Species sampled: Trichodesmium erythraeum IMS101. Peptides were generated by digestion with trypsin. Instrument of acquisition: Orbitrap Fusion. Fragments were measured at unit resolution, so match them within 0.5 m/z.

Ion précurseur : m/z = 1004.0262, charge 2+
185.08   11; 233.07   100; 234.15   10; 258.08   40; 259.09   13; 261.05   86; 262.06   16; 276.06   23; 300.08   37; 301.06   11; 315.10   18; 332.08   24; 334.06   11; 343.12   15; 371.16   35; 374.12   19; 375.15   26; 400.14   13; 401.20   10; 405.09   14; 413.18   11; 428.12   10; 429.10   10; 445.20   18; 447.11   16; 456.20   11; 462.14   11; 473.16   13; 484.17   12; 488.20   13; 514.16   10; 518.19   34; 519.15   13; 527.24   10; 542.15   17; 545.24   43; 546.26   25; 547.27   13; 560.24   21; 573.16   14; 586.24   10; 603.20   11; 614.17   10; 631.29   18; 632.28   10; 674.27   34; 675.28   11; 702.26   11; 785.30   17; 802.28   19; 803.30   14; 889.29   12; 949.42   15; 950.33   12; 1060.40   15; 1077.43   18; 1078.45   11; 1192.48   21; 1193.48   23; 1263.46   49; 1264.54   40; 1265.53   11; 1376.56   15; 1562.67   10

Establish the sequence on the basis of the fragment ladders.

Precursor m/z = 1004.0262, charge = 2+, neutral mass = 2006.038 Da.

y series, reading in from the C-terminus, initial value water plus a proton (19.018):
y2 276.06: +257.04 = a gap that could be A + W, or C(+57.02) + P, or E + K/Q, or R + T
y3 375.15: +99.09 = V
y4 488.20: +113.05 = L/I
y5 545.24: +57.04 = G
y6 674.27: +129.03 = E
y7 802.28: +128.01 = K/Q
y8 949.42: +147.14 = F
y9 1077.43: +128.01 = K/Q
y10 1192.48: +115.05 = D
y11 1263.46: +70.98 = A
y12 1376.56: +113.10 = L/I
y(n) 1562.67: +186.11 = a gap that could be W, or A + D, or E + G, or S + V
MH+ minus the last y ion: 444.38 = a gap, left open

Reading from the N-terminal end, the b series starts at a proton (1.007):
b2 261.05: +260.04 = a gap that could be E + M, or F + L/I, or L/I + M(+15.99), or P + Y
b3 374.12: +113.07 = L/I
b4 445.20: +71.08 = A
b5 560.24: +115.04 = D
b6 631.29: +71.05 = A

Sequence with mass gaps: [gap 260.04]LADALAD(K/Q)F(K/Q)EGLV[gap 257.04]. Read L as L or I.

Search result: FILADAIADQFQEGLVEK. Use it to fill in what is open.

260.04 = FI (calculated 260.152)
257.04 = EK (calculated 257.138)
Whole peptide: calculated 2006.036 Da, measured 2006.038.

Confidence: almost certain
Annotated peaks:
ion	m/z
a2	233.07
y2-H2O	258.08
b2	261.05
y2	276.06
b3	374.12
y3	375.15
b4	445.20
y4	488.20
y5-H2O	527.24
b5-H2O	542.15
y5	545.24
b5	560.24
a6	603.20
b6	631.29
y6	674.27
y6+i	675.28
y7-NH3	785.30
y7	802.28
y8	949.42
y9-NH3	1060.40
y9	1077.43
y9+i	1078.45
y10	1192.48
y11	1263.46
y11+i	1264.54
y12	1376.56
y14	1562.67